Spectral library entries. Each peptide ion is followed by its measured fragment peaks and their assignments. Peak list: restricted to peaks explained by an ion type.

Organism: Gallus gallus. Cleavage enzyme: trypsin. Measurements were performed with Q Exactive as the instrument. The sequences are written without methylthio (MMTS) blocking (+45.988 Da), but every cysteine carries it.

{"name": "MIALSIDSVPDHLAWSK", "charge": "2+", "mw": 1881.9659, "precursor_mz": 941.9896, "mz": [104.0533, 110.0716, 147.1132, 217.1371, 234.1445, 245.1320, 254.1497, 272.1601, 316.1700, 350.1454, 403.1983, 420.2254, 429.2517, 463.2302, 491.2615, 498.2747, 516.2872, 534.2679, 604.3452, 720.3483, 727.8678, 741.4048, 819.9254, 935.4753, 953.4843, 1035.5145, 1052.5482, 1139.5867, 1236.5973, 1254.6125, 1367.6927, 1454.7291, 1567.8041], "abundance": [122, 116, 84, 736, 203, 671, 94, 124, 905, 76, 77, 128, 107, 74, 164, 200, 85, 153, 103, 161, 63, 231, 61, 84, 999, 82, 102, 258, 43, 490, 226, 465, 117], "assignment": ["immonium M", "immonium H", "y1", "a2", "y2", "b2", "internal ALS-H2O", "internal ALS", "b3", "internal PDH", "y3-NH3", "y3", "b4", "internal PDHL", "y4", "b5-H2O", "b5", "internal PDHLA", "y5", "internal PDHLAW", "y13^2", "y6", "y15^2", "y8-H2O", "y8", "y9-NH3", "y9", "y10", "y11-H2O", "y11", "y12", "y13", "y14"]}
ID confidence: 99%

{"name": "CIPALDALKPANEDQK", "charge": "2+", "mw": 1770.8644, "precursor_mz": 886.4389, "mz": [141.1035, 147.1125, 169.0972, 235.0933, 258.1443, 263.0880, 275.1713, 282.1801, 300.1554, 360.1415, 371.1921, 390.1986, 397.2081, 403.1829, 431.1784, 468.2452, 519.2404, 527.2099, 581.3293, 614.8115, 618.3153, 633.2830, 671.3531, 704.3209, 706.8735, 730.3263, 746.3898, 755.3989, 783.3572, 801.3733, 843.4138, 929.4684, 1042.5516, 1096.5668, 1113.5886, 1211.5972, 1228.6163, 1235.6259, 1341.7006, 1412.7343, 1497.7064, 1509.7928], "abundance": [112, 75, 336, 407, 145, 84, 142, 152, 68, 51, 24, 60, 298, 18, 78, 212, 31, 91, 155, 35, 34, 54, 92, 35, 50, 63, 91, 999, 93, 801, 29, 257, 115, 18, 151, 31, 196, 108, 85, 56, 33, 162], "assignment": ["internal PA-CO", "y1", "internal PA", "a2", "y2-NH3", "b2", "y2", "internal IPA", "internal ALD", "b3", "internal ALDA", "y3", "internal PALD", "a4", "b4", "internal PALDA", "y4", "internal PANED", "internal PALDAL", "y11^2", "b12-H2O^2", "y5", "y12^2", "y6", "y13^2", "b7", "y14-H2O^2", "y14^2", "y7-H2O", "y7", "b8", "y8", "y9", "y10-NH3", "y10", "y11-NH3", "y11", "b12-H2O", "y12", "y13", "b14", "y14"]}
ID confidence: 99%

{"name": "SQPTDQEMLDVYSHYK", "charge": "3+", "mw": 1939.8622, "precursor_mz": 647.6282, "mz": [101.0708, 104.0527, 110.0717, 136.0742, 147.1128, 216.0981, 258.1076, 296.1242, 301.1289, 310.1728, 314.1346, 345.1403, 373.1360, 388.1630, 442.1946, 447.2355, 456.2141, 534.2681, 571.2365, 697.3295, 702.2741, 764.3343, 796.3979, 854.3822, 863.3931, 911.4258, 1024.5106, 1155.5480, 1284.5853, 1395.6127, 1412.6310, 1527.6759], "abundance": [182, 398, 480, 347, 148, 999, 85, 123, 106, 292, 316, 69, 114, 173, 264, 289, 74, 395, 427, 557, 158, 102, 366, 120, 553, 617, 466, 410, 247, 83, 91, 165], "assignment": ["immonium Q", "immonium M", "immonium H", "immonium Y", "y1", "b2", "internal QE", "b3-NH3", "internal HY", "y2", "internal PTD", "internal TDQ", "internal DQE", "internal YSH", "internal QPTD", "y3", "y7^2", "y4", "internal PTDQE", "y5", "internal PTDQEM", "y12^2", "y6", "y14-H2O^2", "y14^2", "y7", "y8", "y9", "y10", "y11-NH3", "y11", "y12"]}
ID confidence: 99%

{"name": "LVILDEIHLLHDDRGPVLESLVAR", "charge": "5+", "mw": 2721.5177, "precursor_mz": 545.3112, "mz": [102.0553, 110.0716, 158.0918, 173.1284, 175.1193, 185.1650, 201.1228, 217.0822, 223.1560, 246.1562, 251.1506, 328.1986, 345.2247, 495.2185, 598.8607, 643.0161, 656.3743, 674.3891, 762.0723, 782.4160, 799.7687, 838.9594, 895.4957, 964.0244], "abundance": [177, 349, 58, 163, 234, 999, 138, 65, 82, 189, 148, 46, 320, 102, 100, 349, 387, 119, 616, 385, 602, 568, 457, 346], "assignment": ["immonium E", "immonium H", "y1-NH3", "internal SL-CO", "y1", "a2", "internal SL", "internal ES", "internal IH-CO", "y2", "internal IH", "y3-NH3", "y3", "internal DEIH", "y11^2", "y17^3", "y12^2", "y6", "y20^3", "y14^2", "y21^3", "y15^2", "y16^2", "y17^2"]}
ID confidence: 99%